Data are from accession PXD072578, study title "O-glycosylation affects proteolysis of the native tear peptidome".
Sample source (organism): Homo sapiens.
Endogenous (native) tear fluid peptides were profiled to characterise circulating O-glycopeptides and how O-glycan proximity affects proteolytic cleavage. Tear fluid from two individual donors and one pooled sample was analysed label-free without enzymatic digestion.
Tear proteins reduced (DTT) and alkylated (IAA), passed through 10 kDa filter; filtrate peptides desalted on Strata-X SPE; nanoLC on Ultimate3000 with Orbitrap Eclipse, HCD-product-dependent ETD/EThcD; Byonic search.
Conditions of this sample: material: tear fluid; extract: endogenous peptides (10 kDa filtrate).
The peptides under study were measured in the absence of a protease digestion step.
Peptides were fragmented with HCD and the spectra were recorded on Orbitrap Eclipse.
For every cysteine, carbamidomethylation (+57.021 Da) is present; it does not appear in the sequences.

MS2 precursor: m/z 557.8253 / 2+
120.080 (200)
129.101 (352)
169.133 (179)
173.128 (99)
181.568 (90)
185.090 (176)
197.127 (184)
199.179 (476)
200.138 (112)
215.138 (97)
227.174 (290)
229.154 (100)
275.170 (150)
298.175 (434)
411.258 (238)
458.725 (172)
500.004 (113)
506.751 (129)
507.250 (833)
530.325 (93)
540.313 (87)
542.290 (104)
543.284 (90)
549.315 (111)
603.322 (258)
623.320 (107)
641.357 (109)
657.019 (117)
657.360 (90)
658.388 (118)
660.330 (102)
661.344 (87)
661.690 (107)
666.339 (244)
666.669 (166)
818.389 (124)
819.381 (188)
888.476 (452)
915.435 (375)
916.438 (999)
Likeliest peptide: LLTEQALAKAG (0.90)
Mods: none | Calculated mass: 1113.6394 Da | Explained intensity: 21% | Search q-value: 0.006 | Measured neutral mass: 1113.636 Da
Identified fragments:
| m/z | ion |
|---|---|
| 199.179 | a2 |
| 888.476 | y9 |
| 227.174 | b2 |
| 275.170 | y3 |
| 658.388 | y7 |
| 549.315 | parent-NH3^2 |
| 641.357 | y7-NH3 |
| 530.325 | y6 |